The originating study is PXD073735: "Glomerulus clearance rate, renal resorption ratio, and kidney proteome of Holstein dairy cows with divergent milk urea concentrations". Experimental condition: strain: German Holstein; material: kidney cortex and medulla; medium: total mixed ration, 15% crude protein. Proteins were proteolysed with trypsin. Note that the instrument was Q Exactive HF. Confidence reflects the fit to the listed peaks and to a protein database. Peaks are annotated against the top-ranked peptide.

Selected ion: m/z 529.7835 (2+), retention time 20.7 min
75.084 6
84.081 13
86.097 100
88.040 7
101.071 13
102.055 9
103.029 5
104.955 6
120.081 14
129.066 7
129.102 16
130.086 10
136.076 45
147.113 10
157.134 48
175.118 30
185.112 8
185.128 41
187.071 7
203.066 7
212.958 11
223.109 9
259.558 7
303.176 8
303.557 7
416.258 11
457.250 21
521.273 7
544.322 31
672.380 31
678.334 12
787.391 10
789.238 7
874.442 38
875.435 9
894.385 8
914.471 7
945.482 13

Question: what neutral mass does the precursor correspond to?
By the relation M = (m/z − 1.00728) × 2, M is 1057.552 Da.

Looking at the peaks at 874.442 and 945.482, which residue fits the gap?
The spacing comes out at 71.040. That corresponds to alanine (A), residue mass 71.037.

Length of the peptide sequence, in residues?
10 residues long.

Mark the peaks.
175.118 is y1 +R, 303.176 is y2 +Q, 416.258 is y3 +L, 544.322 is y5 +GA, 672.380 is y6 +Q, 787.391 is y7 +D, 874.442 is y8 +S, 945.482 is y9 +A, 185.128 is b2 +IA, 157.134 is a2, 521.273 is prec-NH3 2+, 129.066 is internal GA, 203.066 is internal SD, 86.097 is imm(L/I), 88.040 is imm(D), 101.071 is imm(Q)

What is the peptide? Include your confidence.
IASDQGALQR
Confidence: very high

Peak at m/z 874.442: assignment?
The ion at m/z 874.442 is y8, corresponding to the last 8 residues (SDQGALQR), charge 1+.

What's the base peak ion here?
At m/z 86.097: imm(L/I), corresponding to the immonium ion of leucine or isoleucine.

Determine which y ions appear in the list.
y1, y2, y3, y5, y6, y7, y8 and y9.